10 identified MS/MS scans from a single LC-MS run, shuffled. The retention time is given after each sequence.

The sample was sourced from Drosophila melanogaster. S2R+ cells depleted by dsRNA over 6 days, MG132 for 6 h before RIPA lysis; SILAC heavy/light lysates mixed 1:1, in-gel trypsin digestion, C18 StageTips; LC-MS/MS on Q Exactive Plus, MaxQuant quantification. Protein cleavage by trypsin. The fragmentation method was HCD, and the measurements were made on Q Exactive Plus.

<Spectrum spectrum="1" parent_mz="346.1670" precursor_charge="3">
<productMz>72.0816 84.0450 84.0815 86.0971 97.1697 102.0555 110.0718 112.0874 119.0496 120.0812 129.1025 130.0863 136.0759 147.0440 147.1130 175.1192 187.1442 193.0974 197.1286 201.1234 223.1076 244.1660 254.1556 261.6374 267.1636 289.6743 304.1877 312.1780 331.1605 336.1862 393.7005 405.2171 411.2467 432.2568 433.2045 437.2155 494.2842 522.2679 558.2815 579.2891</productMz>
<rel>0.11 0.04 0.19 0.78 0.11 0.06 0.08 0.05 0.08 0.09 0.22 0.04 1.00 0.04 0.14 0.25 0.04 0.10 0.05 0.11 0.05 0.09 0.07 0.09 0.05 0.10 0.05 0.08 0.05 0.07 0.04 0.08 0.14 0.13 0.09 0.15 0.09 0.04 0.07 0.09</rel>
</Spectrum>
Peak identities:
V immonium: 72.0816
L/I immonium: 86.0971
H immonium: 110.0718
R-17 immonium: 112.0874
Y immonium: 136.0759
y1: 175.1192
a2: 223.1076
y5-64(2+): 304.1877
y2: 312.1780
y5(2+): 336.1862
y6(2+): 393.7005
y7-64(2+): 405.2171
y3: 411.2467
y7(2+): 437.2155
y4-64: 494.2842
y4: 558.2815
Best hit: YSDIM(ox)VHR [99%]
RT (min): 43.3

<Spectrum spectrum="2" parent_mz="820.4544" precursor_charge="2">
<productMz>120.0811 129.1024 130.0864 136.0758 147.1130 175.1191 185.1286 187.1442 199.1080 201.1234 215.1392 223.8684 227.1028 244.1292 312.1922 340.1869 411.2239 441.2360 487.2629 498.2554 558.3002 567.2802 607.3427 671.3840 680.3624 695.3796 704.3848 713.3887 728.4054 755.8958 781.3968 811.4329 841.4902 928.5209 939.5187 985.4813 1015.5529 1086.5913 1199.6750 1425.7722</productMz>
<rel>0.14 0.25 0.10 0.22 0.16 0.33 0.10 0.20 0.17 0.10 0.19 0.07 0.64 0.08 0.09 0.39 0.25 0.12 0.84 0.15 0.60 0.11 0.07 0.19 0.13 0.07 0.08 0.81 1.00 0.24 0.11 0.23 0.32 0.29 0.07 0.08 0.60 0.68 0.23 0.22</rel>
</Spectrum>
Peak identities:
y1: 175.1191
int IA: 185.1286
a2: 187.1442
int TP: 199.1080
int SI: 201.1234
b2: 215.1392
int PE: 227.1028
b3: 312.1922
int PEI: 340.1869
int PEIA: 411.2239
b4: 441.2360
y4: 487.2629
int PEIAS: 498.2554
y5: 558.3002
b6-18: 607.3427
y6: 671.3840
y14-18(2+): 704.3848
y14(2+): 713.3887
y7: 728.4054
y8: 841.4902
y9: 928.5209
y10: 1015.5529
y11: 1086.5913
y12: 1199.6750
y14: 1425.7722
Best hit: LTPEIASSIGLAPSQR [99%]
RT (min): 143.5

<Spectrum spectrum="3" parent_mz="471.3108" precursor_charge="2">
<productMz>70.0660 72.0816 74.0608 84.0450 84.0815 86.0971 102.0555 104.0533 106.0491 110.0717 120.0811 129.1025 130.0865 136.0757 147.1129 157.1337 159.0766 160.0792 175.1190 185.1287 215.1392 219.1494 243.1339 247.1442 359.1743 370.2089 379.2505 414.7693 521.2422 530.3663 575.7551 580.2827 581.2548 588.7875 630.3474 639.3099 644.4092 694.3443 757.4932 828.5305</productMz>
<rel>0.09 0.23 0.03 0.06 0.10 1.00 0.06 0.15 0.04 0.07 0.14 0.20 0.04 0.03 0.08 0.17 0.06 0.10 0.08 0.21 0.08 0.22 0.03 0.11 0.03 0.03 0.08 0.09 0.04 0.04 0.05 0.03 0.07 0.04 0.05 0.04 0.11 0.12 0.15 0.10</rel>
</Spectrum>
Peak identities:
K-17 immonium: 84.0815
L/I immonium: 86.0971
y1-18: 129.1025
y1-17: 130.0865
y1: 147.1129
a2: 157.1337
b2: 185.1287
int AINA: 370.2089
y7(2+): 379.2505
y8(2+): 414.7693
y5: 530.3663
y6: 644.4092
y7: 757.4932
y8: 828.5305
Best hit: IAINAAIKK [99%]
RT (min): 65.4

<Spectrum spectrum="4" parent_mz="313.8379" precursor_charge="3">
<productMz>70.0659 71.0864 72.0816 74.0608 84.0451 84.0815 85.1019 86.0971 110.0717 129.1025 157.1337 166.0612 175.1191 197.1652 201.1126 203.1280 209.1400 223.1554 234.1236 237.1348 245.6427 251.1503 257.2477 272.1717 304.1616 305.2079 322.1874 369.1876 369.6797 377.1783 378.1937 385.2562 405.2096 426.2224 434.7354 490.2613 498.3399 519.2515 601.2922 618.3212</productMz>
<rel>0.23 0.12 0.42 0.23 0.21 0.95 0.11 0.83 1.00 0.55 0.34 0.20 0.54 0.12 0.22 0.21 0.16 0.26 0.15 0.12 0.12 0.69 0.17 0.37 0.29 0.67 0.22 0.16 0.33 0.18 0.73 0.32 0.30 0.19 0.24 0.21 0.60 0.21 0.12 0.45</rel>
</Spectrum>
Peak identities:
V immonium: 72.0816
T immonium: 74.0608
E-18 immonium: 84.0451
L/I immonium: 86.0971
H immonium: 110.0717
a2: 157.1337
y1: 175.1191
int HV-28: 209.1400
int LH-28: 223.1554
int HV: 237.1348
int LH: 251.1503
y2: 304.1616
b3: 322.1874
y6-18(2+): 369.1876
y6-17(2+): 369.6797
y6(2+): 378.1937
y3: 405.2096
y7-17(2+): 426.2224
y7(2+): 434.7354
y4: 519.2515
y5-17: 601.2922
y5: 618.3212
Best hit: ALHVNTER [99%]
RT (min): 26.2

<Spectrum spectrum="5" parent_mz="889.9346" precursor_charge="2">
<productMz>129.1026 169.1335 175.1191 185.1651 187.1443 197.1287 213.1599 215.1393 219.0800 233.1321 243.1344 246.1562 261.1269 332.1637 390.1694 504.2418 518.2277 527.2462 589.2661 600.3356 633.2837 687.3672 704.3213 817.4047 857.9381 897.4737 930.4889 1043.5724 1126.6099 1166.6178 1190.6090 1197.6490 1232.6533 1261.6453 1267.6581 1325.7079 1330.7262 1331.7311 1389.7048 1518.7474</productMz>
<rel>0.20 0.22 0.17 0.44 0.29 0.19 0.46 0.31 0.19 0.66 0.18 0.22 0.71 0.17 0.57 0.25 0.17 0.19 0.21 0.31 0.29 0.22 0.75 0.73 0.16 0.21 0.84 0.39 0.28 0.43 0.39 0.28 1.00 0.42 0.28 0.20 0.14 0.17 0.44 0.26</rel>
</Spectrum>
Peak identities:
y1: 175.1191
b2-64: 197.1287
int LE-28: 215.1393
int AM(ox): 219.0800
a2: 233.1321
int LE: 243.1344
y2: 246.1562
b2: 261.1269
int AM(ox)I: 332.1637
b3: 390.1694
y4: 504.2418
b4: 518.2277
b5: 589.2661
y5: 633.2837
y6: 704.3213
y7: 817.4047
p-64(2+): 857.9381
y8: 930.4889
y9: 1043.5724
y10-64: 1126.6099
y10: 1190.6090
y11-64: 1197.6490
y11: 1261.6453
y12-64: 1325.7079
y12: 1389.7048
y13: 1518.7474
Best hit: M(ox)LEQAM(ox)ILLAEEEAR [99%]
RT (min): 149.7

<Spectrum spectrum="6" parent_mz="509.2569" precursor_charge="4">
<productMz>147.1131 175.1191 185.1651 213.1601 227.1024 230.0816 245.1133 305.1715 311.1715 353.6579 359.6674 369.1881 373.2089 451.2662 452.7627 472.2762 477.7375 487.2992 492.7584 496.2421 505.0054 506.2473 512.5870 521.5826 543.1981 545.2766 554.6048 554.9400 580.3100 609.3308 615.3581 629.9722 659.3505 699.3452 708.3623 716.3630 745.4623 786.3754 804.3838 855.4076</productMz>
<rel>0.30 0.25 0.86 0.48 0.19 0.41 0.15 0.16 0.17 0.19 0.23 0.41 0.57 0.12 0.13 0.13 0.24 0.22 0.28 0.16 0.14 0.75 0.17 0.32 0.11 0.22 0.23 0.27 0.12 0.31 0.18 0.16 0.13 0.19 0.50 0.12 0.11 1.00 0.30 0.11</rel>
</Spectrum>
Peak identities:
y1: 147.1131
b4-17(2+): 245.1133
y5(2+): 305.1715
b6(2+): 359.6674
b3: 369.1881
y3: 373.2089
int TLHV: 451.2662
y4: 472.2762
p-17(4+): 505.0054
b4: 506.2473
b13(3+): 521.5826
b14(3+): 554.6048
b14(3+) iso1: 554.9400
y5: 609.3308
b16(3+): 629.9722
y12(2+): 716.3630
Best hit: RPDHPDYDKSTLHVPEK [99%]
RT (min): 61.8

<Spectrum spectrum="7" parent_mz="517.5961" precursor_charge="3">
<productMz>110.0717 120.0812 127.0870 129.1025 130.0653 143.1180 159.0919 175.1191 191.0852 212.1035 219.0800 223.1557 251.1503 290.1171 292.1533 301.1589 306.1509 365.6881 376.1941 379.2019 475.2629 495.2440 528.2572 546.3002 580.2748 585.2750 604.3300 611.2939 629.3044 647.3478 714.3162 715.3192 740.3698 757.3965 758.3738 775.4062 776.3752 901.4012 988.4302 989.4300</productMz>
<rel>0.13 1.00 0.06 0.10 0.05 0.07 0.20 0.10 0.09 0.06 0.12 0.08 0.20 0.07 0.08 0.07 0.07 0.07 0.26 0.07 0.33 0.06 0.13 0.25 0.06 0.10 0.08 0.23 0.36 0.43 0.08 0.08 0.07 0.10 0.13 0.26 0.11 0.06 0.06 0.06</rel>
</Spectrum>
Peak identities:
H immonium: 110.0717
F immonium: 120.0812
y1: 175.1191
a2: 223.1557
b2: 251.1503
b5-18(2+): 306.1509
y3: 376.1941
y7-18(2+): 379.2019
y4: 475.2629
b4: 528.2572
y5: 546.3002
b5-18: 611.2939
b5: 629.3044
y6: 647.3478
y7-18: 757.3965
y7: 775.4062
b6: 776.3752
Best hit: HLYNTFQTAVSNR [99%]
RT (min): 95.7

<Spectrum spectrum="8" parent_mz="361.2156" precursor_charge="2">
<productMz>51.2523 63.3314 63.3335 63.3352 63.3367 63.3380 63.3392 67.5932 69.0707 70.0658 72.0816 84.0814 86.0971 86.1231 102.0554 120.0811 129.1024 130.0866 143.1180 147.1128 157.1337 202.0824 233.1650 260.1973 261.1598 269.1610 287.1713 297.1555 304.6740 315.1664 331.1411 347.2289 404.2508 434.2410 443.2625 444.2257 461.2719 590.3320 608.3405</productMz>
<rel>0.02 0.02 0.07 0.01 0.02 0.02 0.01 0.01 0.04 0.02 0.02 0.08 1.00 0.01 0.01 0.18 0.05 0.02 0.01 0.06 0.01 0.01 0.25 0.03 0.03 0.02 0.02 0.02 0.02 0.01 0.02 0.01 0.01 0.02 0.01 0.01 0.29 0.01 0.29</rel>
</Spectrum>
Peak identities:
K-17 immonium: 84.0814
L/I immonium: 86.0971
F immonium: 120.0811
y1-18: 129.1024
y1-17: 130.0866
y1: 147.1128
int GGS: 202.0824
a2: 233.1650
y2: 260.1973
b2: 261.1598
y6(2+): 304.6740
int GGSI: 315.1664
y3: 347.2289
y4: 404.2508
y5-18: 443.2625
b5-18: 444.2257
y5: 461.2719
y6-18: 590.3320
y6: 608.3405
Best hit: IFGGSIK [99%]
RT (min): 70.8

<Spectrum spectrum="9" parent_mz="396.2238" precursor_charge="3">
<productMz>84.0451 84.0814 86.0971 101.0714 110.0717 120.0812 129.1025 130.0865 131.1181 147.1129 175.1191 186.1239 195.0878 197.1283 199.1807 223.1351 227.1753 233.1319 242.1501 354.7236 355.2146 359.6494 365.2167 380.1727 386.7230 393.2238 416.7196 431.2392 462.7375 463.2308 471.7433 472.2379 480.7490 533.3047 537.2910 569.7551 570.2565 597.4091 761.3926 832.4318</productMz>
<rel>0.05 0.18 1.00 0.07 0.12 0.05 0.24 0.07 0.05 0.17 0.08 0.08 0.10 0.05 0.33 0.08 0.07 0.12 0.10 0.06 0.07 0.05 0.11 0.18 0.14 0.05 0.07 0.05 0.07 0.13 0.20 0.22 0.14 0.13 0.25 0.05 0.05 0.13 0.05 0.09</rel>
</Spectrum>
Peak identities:
Q-17 immonium: 84.0451
K-17 immonium: 84.0814
L/I immonium: 86.0971
Q immonium: 101.0714
H immonium: 110.0717
F immonium: 120.0812
y1-18: 129.1025
y1-17: 130.0865
y1: 147.1129
a2: 199.1807
b2: 227.1753
int LQ: 242.1501
y7(2+): 416.7196
y3: 431.2392
y8-18(2+): 471.7433
y8-17(2+): 472.2379
y8(2+): 480.7490
y9(2+): 537.2910
y6: 761.3926
y7: 832.4318
Best hit: LLQASKDFHK [99%]
RT (min): 46.4

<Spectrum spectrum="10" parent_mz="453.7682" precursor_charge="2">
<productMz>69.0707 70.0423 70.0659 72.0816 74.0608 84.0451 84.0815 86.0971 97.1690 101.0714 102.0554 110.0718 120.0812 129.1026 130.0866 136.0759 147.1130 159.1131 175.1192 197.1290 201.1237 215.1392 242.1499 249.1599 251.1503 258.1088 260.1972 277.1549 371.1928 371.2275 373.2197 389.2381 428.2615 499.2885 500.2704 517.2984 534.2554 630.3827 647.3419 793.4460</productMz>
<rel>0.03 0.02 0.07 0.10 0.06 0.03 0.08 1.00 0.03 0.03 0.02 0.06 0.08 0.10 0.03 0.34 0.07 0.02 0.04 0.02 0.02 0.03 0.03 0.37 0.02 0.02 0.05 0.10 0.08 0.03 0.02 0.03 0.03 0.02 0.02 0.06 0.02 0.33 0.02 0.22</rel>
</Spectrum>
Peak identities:
E-18 immonium: 84.0451
K-17 immonium: 84.0815
L/I immonium: 86.0971
Q immonium: 101.0714
E immonium: 102.0554
y1-18: 129.1026
y1-17: 130.0866
Y immonium: 136.0759
y1: 147.1130
int LQ: 242.1499
a2: 249.1599
int QE: 258.1088
y2: 260.1972
b2: 277.1549
int LQE: 371.1928
y3-18: 371.2275
y3: 389.2381
y4-18: 499.2885
y4-17: 500.2704
y4: 517.2984
int YLQE: 534.2554
y5: 630.3827
b5: 647.3419
y6: 793.4460
Best hit: IYLQEIK [99%]
RT (min): 98.3